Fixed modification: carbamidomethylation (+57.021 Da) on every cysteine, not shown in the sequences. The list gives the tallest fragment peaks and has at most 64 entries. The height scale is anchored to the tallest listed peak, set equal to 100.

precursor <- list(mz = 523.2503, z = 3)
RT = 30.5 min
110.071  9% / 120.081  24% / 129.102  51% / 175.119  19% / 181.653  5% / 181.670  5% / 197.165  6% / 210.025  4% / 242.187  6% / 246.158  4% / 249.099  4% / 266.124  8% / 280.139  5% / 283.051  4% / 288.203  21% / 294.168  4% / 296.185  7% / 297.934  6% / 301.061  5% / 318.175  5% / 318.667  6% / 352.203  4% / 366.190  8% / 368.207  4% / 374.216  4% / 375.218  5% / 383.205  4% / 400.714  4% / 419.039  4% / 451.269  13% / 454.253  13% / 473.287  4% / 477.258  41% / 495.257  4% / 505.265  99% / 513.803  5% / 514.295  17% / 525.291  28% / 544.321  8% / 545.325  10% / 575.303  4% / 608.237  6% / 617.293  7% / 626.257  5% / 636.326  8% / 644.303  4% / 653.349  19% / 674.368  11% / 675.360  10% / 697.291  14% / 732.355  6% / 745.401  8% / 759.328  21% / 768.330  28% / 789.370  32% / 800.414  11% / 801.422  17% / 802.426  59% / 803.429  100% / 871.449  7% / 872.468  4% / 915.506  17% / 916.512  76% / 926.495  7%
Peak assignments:
y1 175.119
y2 246.158
y4 454.253
y5 525.291
y6 653.349
y7 800.414
y7 2+ 400.714
y8 871.449
b2 266.124
b6 626.257
b7 697.291
b8 768.330
y3-NH3 366.190
y6-NH3 636.326
y6-NH3 2+ 318.667
b2-NH3 249.099
b6-H2O 608.237
internal-AAH 280.139
immonium H 110.071
immonium F 120.081
Peptide call: HQGESSAAFQAAHAR
Confidence in the match: high, 99%
Close rivals: none
Modified residues: none | Theoretical neutral mass: 1566.7288 Da | Precursor mass error: +0.2 ppm | Intensity explained: 24% | Bonds covered: 9 of 14 | Source protein: ESAT-6-like protein EsxG (esxG, O53692) | Organism: Mycobacterium tuberculosis | Precursor neutral mass: 1566.729 Da | Cleavage: one end was not made by the enzyme

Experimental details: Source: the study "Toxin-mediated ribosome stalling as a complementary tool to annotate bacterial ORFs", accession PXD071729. The analysed material came from Mycobacterium tuberculosis H37Rv. The protein sample was treated with trypsin for digestion. The data come from Orbitrap Eclipse.